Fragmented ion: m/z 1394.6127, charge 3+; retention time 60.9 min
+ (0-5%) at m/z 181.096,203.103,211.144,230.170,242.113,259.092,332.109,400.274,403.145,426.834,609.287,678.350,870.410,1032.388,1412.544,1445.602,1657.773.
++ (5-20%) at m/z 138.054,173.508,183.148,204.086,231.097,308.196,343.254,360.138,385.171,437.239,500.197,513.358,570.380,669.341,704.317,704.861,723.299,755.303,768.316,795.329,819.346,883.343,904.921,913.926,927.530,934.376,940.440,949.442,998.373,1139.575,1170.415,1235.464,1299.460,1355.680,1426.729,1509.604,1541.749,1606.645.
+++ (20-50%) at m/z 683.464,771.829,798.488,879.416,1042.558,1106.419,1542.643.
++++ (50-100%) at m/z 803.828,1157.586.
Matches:
  (+229.16)-LGLGIDEDDPTADDTSAAVTEEMPPLEGDDDTSRM(+15.99)EE (99%)
Modifications: a TMT 6/10/11-plex tag on the N-terminus and oxidation on M35 | Monoisotopic mass: 4180.8151 Da | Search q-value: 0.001 | Protein match: Heat shock protein HSP 90-alpha (HSP90AA1, P07900) | Protein positions: 694-730 | Neutral mass: 4180.816 Da | Order not fixed by the main ion series: P10-T11, D14-M23, G28-D29, T32-E37
Fragment annotation:
int. PL-CO 183.15
int. TE-CO 203.10
int. PL 211.14
tag ion 230.17
int. TE 231.10
y2-H2O 259.09
int. PPL 308.20
int. DDT 332.11
b1 343.25
y3-CH4SO 360.14
int. DPTA 385.17
b2 400.27
int. TADD 403.15
int. PPLE 437.24
int. PTADD 500.20
b3 513.36
b4 570.38
int. PPLEGD 609.29
b5 683.46
y6-CH4SO 704.32
y13-CH4SO++ 723.30
y13++ 755.30
y6 768.32
y14-CH4SO++ 771.83
b6 798.49
y14++ 803.83
y7-CH4SO 819.35
y7 883.34
b7 927.53
y8-CH4SO 934.38
y8 998.37
b8 1042.56
y10-CH4SO 1106.42
b9-H2O 1139.58
b9 1157.59
y10 1170.42
y11-CH4SO 1235.46
y11 1299.46
b11 1355.68
y12 1412.54
b12 1426.73
y13-CH4SO 1445.60
y13 1509.60
b13 1541.75
y14-CH4SO 1542.64
y14 1606.65

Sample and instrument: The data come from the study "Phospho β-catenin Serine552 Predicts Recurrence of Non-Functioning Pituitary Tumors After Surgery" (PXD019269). Sampled organism(s): Homo sapiens. The sample: material: pituitary tumour tissue; clinical group: non-functioning pituitary tumour; extract: TiO2 phosphopeptide enrichment; tmt channels: non-invasive/non-recurrent (126), invasive (127, 129), recurrent (130); fraction: bRPLC fraction 9. The digestion used trypsin. Which instrument and fragmentation? LTQ Orbitrap and HCD.